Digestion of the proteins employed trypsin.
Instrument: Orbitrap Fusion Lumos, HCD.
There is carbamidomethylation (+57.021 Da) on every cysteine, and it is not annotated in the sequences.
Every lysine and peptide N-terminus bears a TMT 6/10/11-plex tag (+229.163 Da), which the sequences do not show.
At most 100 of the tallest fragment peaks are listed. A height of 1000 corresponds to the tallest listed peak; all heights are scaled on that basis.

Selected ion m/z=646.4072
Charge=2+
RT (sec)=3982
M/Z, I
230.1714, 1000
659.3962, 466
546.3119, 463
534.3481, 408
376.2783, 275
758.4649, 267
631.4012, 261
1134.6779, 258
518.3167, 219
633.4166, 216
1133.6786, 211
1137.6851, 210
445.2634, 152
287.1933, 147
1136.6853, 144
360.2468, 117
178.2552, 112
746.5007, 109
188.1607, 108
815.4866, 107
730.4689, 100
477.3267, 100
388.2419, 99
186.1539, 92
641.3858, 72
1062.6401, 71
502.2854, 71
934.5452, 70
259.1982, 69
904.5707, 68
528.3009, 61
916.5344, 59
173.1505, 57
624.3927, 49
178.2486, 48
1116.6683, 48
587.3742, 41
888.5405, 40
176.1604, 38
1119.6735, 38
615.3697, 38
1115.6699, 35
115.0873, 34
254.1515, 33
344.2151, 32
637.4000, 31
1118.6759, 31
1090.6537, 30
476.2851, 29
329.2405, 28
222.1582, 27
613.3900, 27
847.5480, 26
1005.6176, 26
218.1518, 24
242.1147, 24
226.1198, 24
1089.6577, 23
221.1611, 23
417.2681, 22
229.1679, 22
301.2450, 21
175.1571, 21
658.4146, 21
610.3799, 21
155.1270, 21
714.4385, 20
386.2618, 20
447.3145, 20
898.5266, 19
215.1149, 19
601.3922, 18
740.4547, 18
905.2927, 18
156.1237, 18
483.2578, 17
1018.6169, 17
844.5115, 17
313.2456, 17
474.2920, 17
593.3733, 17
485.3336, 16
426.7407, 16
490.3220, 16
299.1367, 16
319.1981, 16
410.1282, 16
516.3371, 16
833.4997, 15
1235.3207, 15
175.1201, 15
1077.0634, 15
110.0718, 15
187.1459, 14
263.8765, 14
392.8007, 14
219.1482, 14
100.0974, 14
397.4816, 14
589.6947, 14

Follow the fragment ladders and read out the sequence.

With a charge of 2+, the precursor at m/z 646.4072 amounts to 1290.800 Da as a neutral molecule.

y series read C-terminus first; origin at water plus a proton (19.018):
y1 376.2783: +357.2605 = K(+229.16)
y2 477.3267: +101.0484 = T
y3 534.3481: +57.0214 = G
y4 633.4166: +99.0685 = V
y5 746.5007: +113.0841 = L/I
y6 847.5480: +101.0473 = T
y7 904.5707: +57.0227 = G
y8 1005.6176: +101.0469 = T
From the last y ion to the intact peptide (MH+): 286.19 = G with the terminal +229.16

Beginning at a proton (1.007), read the b ions from the N-terminus:
b1 287.1933: +286.1860 = G with the terminal +229.16
b2 388.2419: +101.0486 = T
b3 445.2634: +57.0215 = G
b4 546.3119: +101.0485 = T
b5 659.3962: +113.0843 = L/I
b6 758.4649: +99.0687 = V
b7 815.4866: +57.0217 = G
b8 916.5344: +101.0478 = T
Mass difference, last b ion to MH+ minus H2O: 357.26 = K(+229.16)

The peptide comes out as GTGTLVGTK, calculated mass 1290.791 Da. The masses do not tell L from I, so that choice is not read from the ladders.

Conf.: firm
Explained peaks:
- 230.1714: cleaved tag
- 259.1982: a1
- 287.1933: b1
- 360.2468: a2
- 376.2783: y1
- 388.2419: b2
- 417.2681: a3
- 445.2634: b3
- 477.3267: y2
- 516.3371: y3-H2O
- 518.3167: a4
- 528.3009: b4-H2O
- 534.3481: y3
- 546.3119: b4
- 631.4012: a5
- 633.4166: y4
- 637.4000: parent-H2O^2+
- 641.3858: b5-H2O
- 659.3962: b5
- 730.4689: a6
- 740.4547: b6-H2O
- 746.5007: y5
- 758.4649: b6
- 815.4866: b7
- 847.5480: y6
- 888.5405: a8
- 898.5266: b8-H2O
- 904.5707: y7
- 916.5344: b8
- 1005.6176: y8